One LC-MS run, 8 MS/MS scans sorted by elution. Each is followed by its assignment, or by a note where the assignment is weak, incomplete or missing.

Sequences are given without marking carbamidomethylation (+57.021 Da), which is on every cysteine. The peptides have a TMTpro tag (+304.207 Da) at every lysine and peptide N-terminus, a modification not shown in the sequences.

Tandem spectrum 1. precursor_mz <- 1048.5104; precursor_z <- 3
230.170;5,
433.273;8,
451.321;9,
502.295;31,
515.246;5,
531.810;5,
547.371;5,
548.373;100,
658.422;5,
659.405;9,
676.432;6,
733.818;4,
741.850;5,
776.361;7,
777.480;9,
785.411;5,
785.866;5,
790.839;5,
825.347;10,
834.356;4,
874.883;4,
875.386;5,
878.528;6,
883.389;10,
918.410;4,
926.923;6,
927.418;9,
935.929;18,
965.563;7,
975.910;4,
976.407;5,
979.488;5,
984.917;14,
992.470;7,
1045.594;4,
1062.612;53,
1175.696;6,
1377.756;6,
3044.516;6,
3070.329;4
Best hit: QS(ph)PAN(deam)GHSSTNNSVSDLPSTTQPK
P(correct): 0.90
Chemical formula: C115[13C]14H210N33[15N]4O51P
Precursor error: +0.9 ppm
Bonds covered: 14 of 23
Ion assignments: 433.273 (b1), 451.321 (y1), 502.295 (b2-H3PO4), 515.246 (int(PSTTQ)), 531.810 (y7²⁺), 548.373 (y2), 658.422 (y3-H2O), 659.405 (y3-NH3), 676.432 (y3), 733.818 (b11²⁺), 741.850 (b12-H3PO4²⁺), 777.480 (y4), 785.411 (b5-H3PO4), 790.839 (b12²⁺), 825.347 (b13-H2O²⁺), 834.356 (b13²⁺), 874.883 (b14-H2O²⁺), 875.386 (b14-H2O²⁺ iso1), 878.528 (y5), 883.389 (b5), 935.929 (b16-H3PO4²⁺), 965.563 (y6), 975.910 (b16-H2O²⁺), 976.407 (b16-NH3²⁺), 979.488 (b7-H3PO4), 984.917 (b16²⁺), 992.470 (b17-H3PO4²⁺), 1045.594 (y7-NH3), 1062.612 (y7), 1175.696 (y8), 1377.756 (y10)

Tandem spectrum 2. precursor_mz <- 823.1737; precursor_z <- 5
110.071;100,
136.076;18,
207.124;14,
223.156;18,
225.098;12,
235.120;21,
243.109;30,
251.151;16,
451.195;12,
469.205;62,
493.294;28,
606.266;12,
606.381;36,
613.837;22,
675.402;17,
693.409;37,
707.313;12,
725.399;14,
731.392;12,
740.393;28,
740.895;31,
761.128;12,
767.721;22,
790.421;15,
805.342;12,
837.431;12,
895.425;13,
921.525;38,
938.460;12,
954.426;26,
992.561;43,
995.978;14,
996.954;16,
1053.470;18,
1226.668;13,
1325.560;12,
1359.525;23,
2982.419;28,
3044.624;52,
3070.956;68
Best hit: TSLSLDAPHPSS(ph)PN(deam)SDNVGQLHIMDYNETHPEHS
P(correct): 0.60
Other contenders: TSLSLDAPHPSS(ph)PNSDN(deam)VGQLHIMDYNETHPEHS 0.15; TSLSLDAPHPSS(ph)PNSDNVGQLHIMDYNETHPEHS picked at isotope +1 0.10; something unlisted 0.15
The extra dalton could be deamidation or an isotope peak.
Ion assignments, taking the likeliest candidate: 110.071 (imm(H)), 136.076 (imm(Y)), 207.124 (int(PH-CO)), 223.156 (int(LH-CO)), 225.098 (y2-H2O), 235.120 (int(PH)), 243.109 (y2), 251.151 (int(LH)), 451.195 (y4-H2O), 469.205 (y4), 493.294 (b2), 606.266 (y5), 606.381 (b3), 613.837 (b9²⁺), 675.402 (b4-H2O), 693.409 (b4), 707.313 (y6), 740.393 (b12-H3PO4²⁺), 740.895 (b12-H3PO4²⁺ iso1), 805.342 (y13²⁺), 895.425 (b14²⁺), 921.525 (b6), 954.426 (y16²⁺), 992.561 (b7), 1053.470 (b17²⁺), 1226.668 (b9), 1359.525 (y11)

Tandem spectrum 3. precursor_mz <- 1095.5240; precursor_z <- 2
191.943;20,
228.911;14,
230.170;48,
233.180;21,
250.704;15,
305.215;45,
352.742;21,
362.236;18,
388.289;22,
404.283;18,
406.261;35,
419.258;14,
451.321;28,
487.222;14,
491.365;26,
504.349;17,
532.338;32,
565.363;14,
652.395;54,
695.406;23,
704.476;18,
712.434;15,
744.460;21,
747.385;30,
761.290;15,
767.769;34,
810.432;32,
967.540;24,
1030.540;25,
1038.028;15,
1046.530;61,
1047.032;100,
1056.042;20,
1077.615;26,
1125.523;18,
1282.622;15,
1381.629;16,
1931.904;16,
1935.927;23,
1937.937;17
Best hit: GGLYN(deam)S(ph)MDSLDSNK
P(correct): 0.90
Chemical formula: C77[13C]14H147N18[15N]4O35PS
Precursor error: +5.7 ppm
Bonds covered: 9 of 13
Ion assignments: 305.215 (tag ion), 362.236 (b1), 419.258 (b2), 451.321 (y1), 504.349 (a3), 532.338 (b3), 565.363 (y2), 652.395 (y3), 695.406 (b4), 810.432 (b5), 967.540 (y6), 1046.530 (precursor-H3PO4²⁺), 1047.032 (precursor-H3PO4²⁺ iso1), 1125.523 (b8-H3PO4), 1282.622 (y9-H3PO4)

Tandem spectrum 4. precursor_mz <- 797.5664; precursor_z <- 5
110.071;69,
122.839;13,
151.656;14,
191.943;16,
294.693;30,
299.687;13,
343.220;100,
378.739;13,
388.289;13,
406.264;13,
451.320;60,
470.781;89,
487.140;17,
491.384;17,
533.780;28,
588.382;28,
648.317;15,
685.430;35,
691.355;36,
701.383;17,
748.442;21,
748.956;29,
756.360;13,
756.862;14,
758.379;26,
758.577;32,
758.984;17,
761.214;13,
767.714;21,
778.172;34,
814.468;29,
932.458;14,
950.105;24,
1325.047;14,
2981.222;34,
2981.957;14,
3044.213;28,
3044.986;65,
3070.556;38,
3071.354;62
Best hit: TPS(ph)ELHN(deam)DNFS(ph)LSTIAEGSHPNDDPSAPHK
P(correct): 0.75
Other contenders: TPS(ph)ELHNDN(deam)FS(ph)LSTIAEGSHPNDDPSAPHK 0.10; something unlisted 0.15
Ion assignments, taking the likeliest candidate: 110.071 (imm(H)), 294.693 (y2²⁺), 343.220 (y3²⁺), 378.739 (y4²⁺), 406.264 (b1), 451.320 (y1), 470.781 (y6²⁺), 533.780 (b7-H3PO4²⁺), 588.382 (y2), 648.317 (b9-H3PO4²⁺), 685.430 (y3), 691.355 (y10²⁺), 701.383 (b4-H3PO4), 814.468 (b5-H3PO4)

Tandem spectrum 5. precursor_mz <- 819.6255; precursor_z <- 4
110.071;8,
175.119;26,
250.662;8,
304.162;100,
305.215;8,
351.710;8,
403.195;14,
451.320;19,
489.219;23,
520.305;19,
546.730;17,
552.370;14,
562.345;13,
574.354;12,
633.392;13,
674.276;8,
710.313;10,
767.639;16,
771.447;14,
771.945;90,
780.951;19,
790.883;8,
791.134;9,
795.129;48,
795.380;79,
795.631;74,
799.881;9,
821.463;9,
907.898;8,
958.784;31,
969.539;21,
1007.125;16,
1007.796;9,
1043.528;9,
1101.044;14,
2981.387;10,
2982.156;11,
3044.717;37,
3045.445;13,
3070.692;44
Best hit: AGSISTLDS(ph)LDFARYSDDGN(deam)RETDER
P(correct): 0.90
Chemical formula: C126[13C]7H209N36[15N]2O56P
Precursor error: +4.3 ppm
Bonds covered: 8 of 25
Ion assignments: 175.119 (y1), 304.162 (y2), 305.215 (tag ion), 403.195 (y6²⁺), 489.219 (y8²⁺), 520.305 (b3), 546.730 (y9²⁺), 633.392 (b4), 795.129 (precursor-H3PO4⁴⁺), 795.380 (precursor-H3PO4⁴⁺ iso1), 795.631 (precursor-H3PO4⁴⁺ iso2), 821.463 (b6), 907.898 (y15-NH3²⁺), 1043.528 (b17-H3PO4²⁺), 1101.044 (b18-H3PO4²⁺)

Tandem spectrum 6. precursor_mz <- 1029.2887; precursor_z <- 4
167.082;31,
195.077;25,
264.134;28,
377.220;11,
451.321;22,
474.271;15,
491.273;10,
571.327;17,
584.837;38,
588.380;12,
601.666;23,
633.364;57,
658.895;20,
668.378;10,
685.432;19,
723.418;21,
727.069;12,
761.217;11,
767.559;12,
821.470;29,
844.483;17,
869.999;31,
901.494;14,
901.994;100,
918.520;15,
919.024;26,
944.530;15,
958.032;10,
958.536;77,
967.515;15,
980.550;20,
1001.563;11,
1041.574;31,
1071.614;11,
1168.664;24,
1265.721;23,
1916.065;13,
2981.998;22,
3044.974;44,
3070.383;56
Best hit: VKEVHDELEDLPS(ph)PPPPLS(ph)PPPTTSPHK picked at isotope +1
P(correct): 0.99
Chemical formula: C161[13C]21H291N37[15N]6O59P2
Bonds covered: 12 of 27
Ion assignments: 451.321 (y1), 584.837 (y8²⁺), 588.380 (y2), 601.666 (b10³⁺), 633.364 (y9²⁺), 658.895 (b6²⁺), 685.432 (y3), 723.418 (b7²⁺), 821.470 (y13-H3PO4²⁺), 844.483 (b9²⁺), 869.999 (y14-H3PO4²⁺), 901.994 (b10²⁺), 918.520 (y15-H3PO4²⁺), 919.024 (y15-H3PO4²⁺ iso1), 958.536 (b11²⁺), 967.515 (y15²⁺), 1041.574 (b13-H3PO4²⁺), 1071.614 (y7), 1168.664 (y8), 1265.721 (y9), 1916.065 (b11)

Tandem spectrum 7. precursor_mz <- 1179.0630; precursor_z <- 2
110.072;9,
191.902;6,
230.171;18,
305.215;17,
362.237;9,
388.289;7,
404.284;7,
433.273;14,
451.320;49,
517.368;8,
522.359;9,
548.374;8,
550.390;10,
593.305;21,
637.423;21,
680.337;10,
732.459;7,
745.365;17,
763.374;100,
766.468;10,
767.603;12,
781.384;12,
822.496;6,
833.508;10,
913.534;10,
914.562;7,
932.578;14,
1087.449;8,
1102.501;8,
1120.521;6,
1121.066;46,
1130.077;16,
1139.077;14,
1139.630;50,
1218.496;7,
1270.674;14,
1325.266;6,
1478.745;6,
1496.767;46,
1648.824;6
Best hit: GACST(ph)PEMPQ(deam)FESVK
P(correct): 0.90
Chemical formula: C86[13C]14H160N19[15N]4O35PS2
Precursor error: +5.8 ppm
Bonds covered: 12 of 14
Ion assignments: 305.215 (tag ion), 362.237 (b1), 433.273 (b2), 451.320 (y1), 550.390 (y2), 593.305 (b3), 637.423 (y3), 680.337 (b4), 763.374 (b5-H3PO4), 766.468 (y4), 913.534 (y5), 1087.449 (b7), 1120.521 (b8-H3PO4), 1130.077 (precursor-H3PO4²⁺), 1139.630 (y7), 1218.496 (b8), 1270.674 (y8), 1478.745 (y10-H2O), 1496.767 (y10)

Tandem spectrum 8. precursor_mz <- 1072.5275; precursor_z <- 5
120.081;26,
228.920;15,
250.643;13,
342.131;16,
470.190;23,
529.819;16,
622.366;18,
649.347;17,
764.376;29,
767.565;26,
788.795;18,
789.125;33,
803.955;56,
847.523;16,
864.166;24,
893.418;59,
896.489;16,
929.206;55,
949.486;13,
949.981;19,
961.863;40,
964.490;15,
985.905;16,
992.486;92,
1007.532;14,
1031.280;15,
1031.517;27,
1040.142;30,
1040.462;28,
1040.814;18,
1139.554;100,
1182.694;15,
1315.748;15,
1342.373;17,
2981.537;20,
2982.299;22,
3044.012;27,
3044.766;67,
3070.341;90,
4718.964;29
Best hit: ENTDEVFPDEQLS(ph)DGEN(deam)GIPVGVS(ph)PDKLPGSLGHPRPQEK picked at isotope +1
P(correct): 0.65
Other contenders: ENTDEVFPDEQLS(ph)DGENGIPVGVS(ph)PDKLPGSLGHPRPQEK picked at isotope +2 0.20; something unlisted 0.15
The extra dalton could be deamidation or an isotope peak.
Ion assignments, taking the likeliest candidate: 120.081 (imm(F)), 342.131 (int(PDE)), 470.190 (int(PDEQ)), 529.819 (y6²⁺), 649.347 (b3), 764.376 (b4), 788.795 (y16³⁺), 789.125 (y16³⁺ iso1), 803.955 (y12²⁺), 893.418 (b5), 896.489 (y19³⁺), 961.863 (y21³⁺), 964.490 (a6), 992.486 (b6), 1139.554 (b7), 1182.694 (y16²⁺)

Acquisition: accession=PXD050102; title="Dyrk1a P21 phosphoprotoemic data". This sample is of Mus musculus origin. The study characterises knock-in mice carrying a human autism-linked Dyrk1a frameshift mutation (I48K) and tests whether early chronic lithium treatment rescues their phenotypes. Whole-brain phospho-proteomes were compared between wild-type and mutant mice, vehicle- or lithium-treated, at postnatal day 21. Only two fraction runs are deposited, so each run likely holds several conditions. Conditions of this sample: material: whole brain; time: postnatal day 21; extract: phosphopeptide immunoaffinity enrichment. Proteins were cut into peptides with trypsin. Measured on Orbitrap Fusion (HCD).